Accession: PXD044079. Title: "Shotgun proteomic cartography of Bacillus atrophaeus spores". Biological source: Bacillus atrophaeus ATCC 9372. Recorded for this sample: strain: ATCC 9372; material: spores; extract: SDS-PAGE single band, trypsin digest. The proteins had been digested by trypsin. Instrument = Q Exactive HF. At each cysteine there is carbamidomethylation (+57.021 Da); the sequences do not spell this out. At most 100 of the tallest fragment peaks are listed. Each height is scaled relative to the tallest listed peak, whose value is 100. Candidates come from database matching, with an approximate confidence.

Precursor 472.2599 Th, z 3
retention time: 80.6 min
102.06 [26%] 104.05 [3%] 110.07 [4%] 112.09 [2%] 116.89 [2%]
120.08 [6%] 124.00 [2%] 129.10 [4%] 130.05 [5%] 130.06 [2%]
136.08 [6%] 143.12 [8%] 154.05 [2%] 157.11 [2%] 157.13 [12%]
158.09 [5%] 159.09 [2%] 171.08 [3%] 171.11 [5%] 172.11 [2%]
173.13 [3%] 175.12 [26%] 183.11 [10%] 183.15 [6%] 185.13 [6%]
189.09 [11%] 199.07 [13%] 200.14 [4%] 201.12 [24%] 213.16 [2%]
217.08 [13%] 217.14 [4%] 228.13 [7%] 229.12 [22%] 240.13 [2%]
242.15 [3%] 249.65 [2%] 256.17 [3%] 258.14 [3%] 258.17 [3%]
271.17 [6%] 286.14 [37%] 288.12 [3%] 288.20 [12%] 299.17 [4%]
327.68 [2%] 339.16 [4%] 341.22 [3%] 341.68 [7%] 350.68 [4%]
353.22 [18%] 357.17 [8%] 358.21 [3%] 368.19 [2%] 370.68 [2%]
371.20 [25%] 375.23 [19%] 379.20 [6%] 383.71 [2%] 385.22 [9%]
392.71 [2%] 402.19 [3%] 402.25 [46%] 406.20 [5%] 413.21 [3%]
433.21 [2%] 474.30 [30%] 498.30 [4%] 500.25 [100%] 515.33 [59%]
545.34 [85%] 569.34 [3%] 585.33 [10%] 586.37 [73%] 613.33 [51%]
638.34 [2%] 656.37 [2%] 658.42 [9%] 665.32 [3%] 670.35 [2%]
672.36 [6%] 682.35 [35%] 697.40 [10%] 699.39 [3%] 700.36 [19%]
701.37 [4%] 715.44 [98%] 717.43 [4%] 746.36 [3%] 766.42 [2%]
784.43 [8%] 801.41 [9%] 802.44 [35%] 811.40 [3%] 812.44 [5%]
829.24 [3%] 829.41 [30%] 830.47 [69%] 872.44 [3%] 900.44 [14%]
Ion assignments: 500.25 -> b4, 586.37 -> y5, 515.33 -> y4, 613.33 -> b5, 402.25 -> y3, 802.44 -> y7, 682.35 -> b6-H2O, 829.41 -> b7, 175.12 -> y1, 102.06 -> imm(E), 371.20 -> b3, 201.12 -> LS internal, 700.36 -> b6, 900.44 -> b8, 199.07 -> SE-H2O internal, 217.08 -> SE internal, 157.13 -> AL-CO internal, 288.20 -> y2, 189.09 -> SE-CO internal, 697.40 -> y6-H2O, 183.11 -> LS-H2O internal, 585.33 -> a5, 385.22 -> y3-NH3, 801.41 -> a7, 784.43 -> y7-H2O, 228.13 -> LN internal, 341.68 -> b6-H2O++, 672.36 -> a6, 271.17 -> y2-NH3, 120.08 -> b2-NH3++, 185.13 -> AL internal, 158.09 -> y1-NH3, 406.20 -> b7-H2O++, 299.17 -> ALN internal, 200.14 -> LN-CO internal, 498.30 -> y4-NH3, 350.68 -> b6++, 256.17 -> b2, 872.44 -> a8, 288.12 -> SEA internal, 811.40 -> b7-H2O, 569.34 -> y5-NH3, 173.13 -> LS-CO internal, 258.17 -> y4++, 358.21 -> y6++, 341.22 -> LNL internal, 249.65 -> y4-NH3++, 157.11 -> y1-H2O, 112.09 -> imm(R-NH3)
Possible peptides:
1. RVDELSEALNLR 99%
Elemental formula: C59H103N19O21 | Calculated monoisotopic mass: 1413.7576 Da | Mass error: +0.2 ppm | Protein match: DEAD-box ATP-dependent RNA helicase CshA (cshA, A0ABM5M4I0) | Protein positions: 253-264 | Taxon: Bacillus atrophaeus | Neutral mass: 1413.758 Da | Order not shown by the fragments: R1-V2